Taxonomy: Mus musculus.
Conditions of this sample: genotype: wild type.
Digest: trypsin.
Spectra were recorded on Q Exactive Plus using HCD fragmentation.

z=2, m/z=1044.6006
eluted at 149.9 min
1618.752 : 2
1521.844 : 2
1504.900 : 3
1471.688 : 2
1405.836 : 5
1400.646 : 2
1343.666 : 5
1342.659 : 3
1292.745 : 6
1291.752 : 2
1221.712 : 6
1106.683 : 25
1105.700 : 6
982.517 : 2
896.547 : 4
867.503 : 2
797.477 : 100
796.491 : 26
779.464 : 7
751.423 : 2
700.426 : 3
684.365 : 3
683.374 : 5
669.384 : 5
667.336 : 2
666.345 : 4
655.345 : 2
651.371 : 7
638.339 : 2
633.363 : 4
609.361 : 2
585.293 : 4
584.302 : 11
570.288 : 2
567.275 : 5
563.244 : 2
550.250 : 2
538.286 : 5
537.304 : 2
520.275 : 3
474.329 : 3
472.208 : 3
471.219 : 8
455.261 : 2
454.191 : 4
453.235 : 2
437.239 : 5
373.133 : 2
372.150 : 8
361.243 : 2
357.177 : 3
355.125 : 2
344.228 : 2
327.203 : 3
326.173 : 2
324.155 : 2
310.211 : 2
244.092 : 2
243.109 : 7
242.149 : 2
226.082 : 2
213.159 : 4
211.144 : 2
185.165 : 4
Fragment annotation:
- y3 +TIK, 361.243
- y4 +L, 474.329
- y6 +PQ(+0.98), 700.426
- y7 +P, 797.477
- y8 +V, 896.547
- y10 +PL, 1106.683
- y11 +D, 1221.712
- y12 +A, 1292.745
- y13 +L, 1405.836
- y14 +V, 1504.900
- b2 +LV, 213.159
- b3 +N, 327.203
- b4 +Q, 455.261
- b5 +E, 584.302
- b6 +V, 683.374
- b8 +LA, 867.503
- b9 +D, 982.517
- y7-H2O, 779.464
- b5-NH3, 567.275
- b6-NH3, 666.345
- a2, 185.165
- int(PL), 211.144
- int(NQ), 243.109
- int(PLV), 310.211
- int(PPQ(+0.98)), 324.155
- int(DPL), 326.173
- int(QEV), 357.177
- int(NQE), 372.150
- int(PPQ(+0.98)L), 437.239
- int(VNQE), 471.219
- int(PPQ(+0.98)LT), 538.286
- int(PLVPPQ(+0.98)), 633.363
- int(PPQ(+0.98)LTI), 651.371
Candidate sequences:
#1 LVNQEVLADPLVPPQ(+0.98)LTIK, probability 95%
Modified residues: deamidation on Q15
Calculated mass: 2087.1878 Da
Backbone bonds with an ion: 13 of 18
Source protein: NADH-ubiquinone oxidoreductase 75 kDa subunit, mitochondrial (Ndufs1, Q91VD9)
Protein's organism: Mus musculus
Residues the ladder does not order: L1-V2, P10-L11, P14-Q15, T17-K19